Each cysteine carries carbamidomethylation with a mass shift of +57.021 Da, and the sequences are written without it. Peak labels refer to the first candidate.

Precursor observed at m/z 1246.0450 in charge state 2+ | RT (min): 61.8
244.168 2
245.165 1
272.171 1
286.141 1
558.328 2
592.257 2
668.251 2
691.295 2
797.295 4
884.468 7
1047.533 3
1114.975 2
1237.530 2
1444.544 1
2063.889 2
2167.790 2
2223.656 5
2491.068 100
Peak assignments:
m/z 244.168: y2
m/z 884.468: y8
m/z 1047.533: y9
m/z 1114.975: y19²⁺
m/z 668.251: b5
m/z 797.295: b6
m/z 1444.544: b12
m/z 1237.530: precursor-NH3²⁺
m/z 2491.068: precursor
ID: VYCNMETGETCVYPTEAEIPK (prob. 0.90)
Modifications: only the fixed ones
Precursor error: +0.1 ppm
Share of listed intensity explained: 87%
Bonds covered: 6 of 20
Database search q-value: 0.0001

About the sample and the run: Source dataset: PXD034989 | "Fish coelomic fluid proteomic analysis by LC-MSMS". Protein digestion was performed with trypsin. The mass spectrometer was timsTOF Pro.